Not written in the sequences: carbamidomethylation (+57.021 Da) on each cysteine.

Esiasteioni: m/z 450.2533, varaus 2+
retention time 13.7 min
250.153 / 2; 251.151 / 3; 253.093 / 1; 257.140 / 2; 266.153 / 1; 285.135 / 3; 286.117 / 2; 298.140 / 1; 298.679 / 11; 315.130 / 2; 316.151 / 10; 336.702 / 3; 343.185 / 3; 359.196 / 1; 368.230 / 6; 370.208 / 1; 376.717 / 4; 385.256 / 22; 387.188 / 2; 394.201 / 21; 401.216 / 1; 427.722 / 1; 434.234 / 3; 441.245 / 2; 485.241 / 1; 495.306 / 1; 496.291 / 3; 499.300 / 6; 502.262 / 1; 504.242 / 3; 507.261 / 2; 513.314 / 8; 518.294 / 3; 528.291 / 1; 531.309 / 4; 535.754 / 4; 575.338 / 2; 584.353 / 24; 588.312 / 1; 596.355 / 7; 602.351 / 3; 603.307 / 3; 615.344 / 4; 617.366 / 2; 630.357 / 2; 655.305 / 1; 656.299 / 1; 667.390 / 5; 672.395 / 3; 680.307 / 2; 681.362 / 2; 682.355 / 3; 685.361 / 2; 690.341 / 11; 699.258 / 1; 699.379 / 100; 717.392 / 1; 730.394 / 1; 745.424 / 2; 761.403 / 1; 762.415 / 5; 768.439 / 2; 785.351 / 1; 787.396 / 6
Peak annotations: 298.140 (b3-H2O), 315.130 (internal DAQ), 316.151 (b3), 368.230 (y3-NH3), 385.256 (y3), 387.188 (b4), 441.245 (precursor-H2O²⁺), 495.306 (y4-H2O), 496.291 (y4-NH3), 513.314 (y4), 584.353 (y5), 681.362 (y6-H2O), 682.355 (y6-NH3), 699.379 (y6)
Candidate peptides:
- SIDAQPIR, probability 90%
PTMs: none
Calculated mass: 898.4872 Da
Intensity explained: 54%
Cleavages seen: 4 of 7
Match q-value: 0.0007
Species: Myxococcus xanthus
Order not shown by the fragments: S1-I2, P6-R8

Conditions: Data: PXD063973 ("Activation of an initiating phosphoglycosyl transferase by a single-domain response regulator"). Derived from Myxococcus xanthus DK 1622. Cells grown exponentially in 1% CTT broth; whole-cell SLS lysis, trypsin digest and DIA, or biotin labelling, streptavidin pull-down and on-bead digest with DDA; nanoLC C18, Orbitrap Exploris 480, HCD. The sample: strain: DK1622 background; material: cells. Enzymatic digestion was performed using trypsin. Fragment spectra were generated by HCD and measured on Orbitrap Exploris 480.